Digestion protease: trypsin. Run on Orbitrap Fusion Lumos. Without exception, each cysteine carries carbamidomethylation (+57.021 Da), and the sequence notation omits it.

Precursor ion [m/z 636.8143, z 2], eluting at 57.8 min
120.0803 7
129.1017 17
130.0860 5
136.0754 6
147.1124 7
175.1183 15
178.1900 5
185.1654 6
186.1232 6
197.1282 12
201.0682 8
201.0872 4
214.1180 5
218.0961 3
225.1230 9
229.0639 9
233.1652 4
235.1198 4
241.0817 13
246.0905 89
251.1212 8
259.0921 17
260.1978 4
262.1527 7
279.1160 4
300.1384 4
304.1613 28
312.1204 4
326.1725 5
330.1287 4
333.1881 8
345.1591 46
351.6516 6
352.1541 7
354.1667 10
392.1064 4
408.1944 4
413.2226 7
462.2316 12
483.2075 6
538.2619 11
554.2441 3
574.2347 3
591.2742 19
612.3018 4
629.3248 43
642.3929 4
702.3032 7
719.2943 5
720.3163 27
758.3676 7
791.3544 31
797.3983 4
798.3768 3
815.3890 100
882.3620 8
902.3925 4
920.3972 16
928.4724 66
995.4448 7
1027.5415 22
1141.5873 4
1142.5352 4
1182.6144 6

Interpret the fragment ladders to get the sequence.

With m/z 636.8143 and charge 2+, the precursor has a neutral mass of 1271.614 Da.

y series, C-terminal end first, starting from the mass of water plus a proton (19.018):
y1 175.1183: +156.1005 = R
y2 304.1613: +129.0430 = E
y ion 629.3248: +325.1635 = residues not identified by this step
y ion 758.3676: +129.0428 = E
y ion 815.3890: +57.0214 = G
y ion 928.4724: +113.0834 = L/I
y ion 1027.5415: +99.0691 = V
y ion 1141.5873: +114.0458 = N
Intact peptide (MH+) less the final y ion: 131.03 = M

For the b series, read from the N-terminus and start from a proton (1.007):
b2 246.0905: +245.0832 = a gap (could be M + N, in either order)
b3 345.1591: +99.0686 = V

Partial sequence: MNVLGE[325.1635 Da]ER. Any L could be I.

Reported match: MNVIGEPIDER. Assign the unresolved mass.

The gap of 325.1635 is PID, calculated 325.164.
The whole peptide comes to 1271.618 Da, against 1271.614 measured.

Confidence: 0.99
Annotated peaks: {"y1": 175.1183, "internal-NV-CO": 186.1232, "internal-NV": 214.1180, "a2": 218.0961, "b2-NH3": 229.0639, "b2": 246.0905, "y2": 304.1613, "internal-PID": 326.1725, "b3": 345.1591, "y7++": 408.1944, "y5-NH3": 612.3018, "y5": 629.3248, "y6": 758.3676, "y7": 815.3890, "y8": 928.4724, "y9": 1027.5415, "y10": 1141.5873}